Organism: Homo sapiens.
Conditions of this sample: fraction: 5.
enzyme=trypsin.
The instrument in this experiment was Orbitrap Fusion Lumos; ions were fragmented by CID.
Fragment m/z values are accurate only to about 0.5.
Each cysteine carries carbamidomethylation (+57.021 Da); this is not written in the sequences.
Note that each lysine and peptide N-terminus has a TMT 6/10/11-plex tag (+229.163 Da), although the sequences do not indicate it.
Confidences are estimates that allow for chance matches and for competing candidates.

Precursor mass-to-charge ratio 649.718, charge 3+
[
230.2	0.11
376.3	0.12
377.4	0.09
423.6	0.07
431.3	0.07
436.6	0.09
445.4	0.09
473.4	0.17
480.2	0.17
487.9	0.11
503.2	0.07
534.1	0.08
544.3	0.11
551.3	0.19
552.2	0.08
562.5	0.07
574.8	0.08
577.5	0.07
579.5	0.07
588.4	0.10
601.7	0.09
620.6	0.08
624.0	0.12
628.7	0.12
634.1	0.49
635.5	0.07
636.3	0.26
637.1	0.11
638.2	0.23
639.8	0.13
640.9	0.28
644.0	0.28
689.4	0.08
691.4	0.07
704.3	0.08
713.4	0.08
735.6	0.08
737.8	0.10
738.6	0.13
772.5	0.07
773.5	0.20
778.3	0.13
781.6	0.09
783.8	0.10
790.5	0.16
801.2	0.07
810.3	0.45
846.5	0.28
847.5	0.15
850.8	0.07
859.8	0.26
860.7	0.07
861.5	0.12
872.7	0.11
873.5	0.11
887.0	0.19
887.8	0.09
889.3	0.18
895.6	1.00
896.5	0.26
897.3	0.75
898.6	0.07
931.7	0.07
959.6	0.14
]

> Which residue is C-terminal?
Residue: arginine (R).

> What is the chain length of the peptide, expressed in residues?
It has 14 residues.

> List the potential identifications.
VGSPFELVVSGNKR
Confidence: 99%

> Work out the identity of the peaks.
445.4 a3 or y6^2+, 473.4 b3, 480.2 b7^2+, 551.3 y8^2+, 579.5 b9^2+, 644.0 precursor-H2O^3+, 773.5 y5-NH3, 781.6 y12^2+, 790.5 y5, 810.3 y13^2+, 846.5 b6, 847.5 b6 M+1, 887.0 b13^2+, 959.6 b7